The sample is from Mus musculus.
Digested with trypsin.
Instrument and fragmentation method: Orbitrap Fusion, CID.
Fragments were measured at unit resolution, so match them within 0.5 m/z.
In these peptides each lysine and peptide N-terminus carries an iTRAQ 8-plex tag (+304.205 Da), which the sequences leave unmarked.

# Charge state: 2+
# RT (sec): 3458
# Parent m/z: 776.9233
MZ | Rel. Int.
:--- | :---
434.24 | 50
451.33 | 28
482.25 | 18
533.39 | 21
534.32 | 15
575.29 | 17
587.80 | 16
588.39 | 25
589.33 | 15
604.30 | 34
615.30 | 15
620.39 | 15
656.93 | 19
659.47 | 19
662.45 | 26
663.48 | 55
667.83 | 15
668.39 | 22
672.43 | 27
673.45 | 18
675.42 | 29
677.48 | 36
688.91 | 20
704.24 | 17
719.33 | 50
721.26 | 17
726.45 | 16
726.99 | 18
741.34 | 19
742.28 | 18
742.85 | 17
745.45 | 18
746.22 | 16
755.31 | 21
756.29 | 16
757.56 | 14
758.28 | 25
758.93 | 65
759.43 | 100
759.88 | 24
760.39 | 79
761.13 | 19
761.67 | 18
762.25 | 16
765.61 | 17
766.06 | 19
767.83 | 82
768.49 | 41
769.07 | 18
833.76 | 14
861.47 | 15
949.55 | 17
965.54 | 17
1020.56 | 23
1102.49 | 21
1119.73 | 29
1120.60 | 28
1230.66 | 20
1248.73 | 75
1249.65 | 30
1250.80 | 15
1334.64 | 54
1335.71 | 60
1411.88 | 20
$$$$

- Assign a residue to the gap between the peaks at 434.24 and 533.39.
  It works out to 99.15, which fits valine (V) (residue mass 99.07).

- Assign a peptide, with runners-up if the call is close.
  * EVAMTEHK - 90%

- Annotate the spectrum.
  prec-18^2 at 767.83 | b1 at 434.24 | b3 at 604.30 | y7 at 1119.73 | y1 at 451.33 | y2 at 588.39 | y6 at 1020.56 | b7 at 1102.49 | b2 at 533.39 | b6 at 965.54 | y5 at 949.55

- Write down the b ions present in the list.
  b1, b2, b3, b6 and b7.